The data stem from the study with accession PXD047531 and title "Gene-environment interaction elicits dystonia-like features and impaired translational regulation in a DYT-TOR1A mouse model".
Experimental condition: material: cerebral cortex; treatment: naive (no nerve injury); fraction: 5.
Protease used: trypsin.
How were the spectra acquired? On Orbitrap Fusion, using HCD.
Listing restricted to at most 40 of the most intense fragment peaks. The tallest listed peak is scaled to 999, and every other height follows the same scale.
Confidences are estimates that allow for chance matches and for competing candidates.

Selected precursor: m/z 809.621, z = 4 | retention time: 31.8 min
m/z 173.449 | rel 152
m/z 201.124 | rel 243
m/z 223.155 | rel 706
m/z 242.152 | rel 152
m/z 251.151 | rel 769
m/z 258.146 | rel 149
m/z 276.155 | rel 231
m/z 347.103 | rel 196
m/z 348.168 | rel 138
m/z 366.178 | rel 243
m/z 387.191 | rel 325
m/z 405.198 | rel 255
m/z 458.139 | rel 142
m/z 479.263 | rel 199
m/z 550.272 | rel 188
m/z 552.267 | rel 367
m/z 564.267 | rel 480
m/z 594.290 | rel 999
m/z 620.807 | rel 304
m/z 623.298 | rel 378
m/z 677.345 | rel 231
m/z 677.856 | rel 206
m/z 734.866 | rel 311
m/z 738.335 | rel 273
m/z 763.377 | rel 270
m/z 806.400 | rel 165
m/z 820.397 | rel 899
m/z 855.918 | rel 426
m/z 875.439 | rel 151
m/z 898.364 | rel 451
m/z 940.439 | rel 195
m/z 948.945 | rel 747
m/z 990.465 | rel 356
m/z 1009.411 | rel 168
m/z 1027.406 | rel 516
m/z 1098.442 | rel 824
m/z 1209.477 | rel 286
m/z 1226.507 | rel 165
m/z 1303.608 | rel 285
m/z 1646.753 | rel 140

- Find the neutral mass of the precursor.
  By the relation M = (m/z − 1.00728) × 4, M is 3234.455 Da.

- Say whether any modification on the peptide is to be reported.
  Yes. What should be reported: carbamidomethylation on C23.

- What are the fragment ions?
  276.155 → y2
405.198 → y3
552.267 → y4
623.298 → y5
738.335 → y6
898.364 → y7
1027.406 → y8
1098.442 → y9
1226.507 → y10
251.151 → b2
366.178 → b3
479.263 → b4
594.290 → b5
990.465 → b9
564.267 → b10 2+
620.807 → b11 2+
677.345 → b12 2+
734.866 → b13 2+
763.377 → b14 2+
820.397 → b15 2+
855.918 → b16 2+
948.945 → b18 2+
258.146 → y2-H2O
387.191 → y3-H2O
1209.477 → y10-NH3
348.168 → b3-H2O
940.439 → b18-NH3 2+
223.155 → a2
242.152 → internal-LQ
347.103 → internal-C[Carbamidomethyl]DA

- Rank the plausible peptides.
  - HIDIDPNNAHILDGNAADLQAEC[Carbamidomethyl]DAFEEK	99%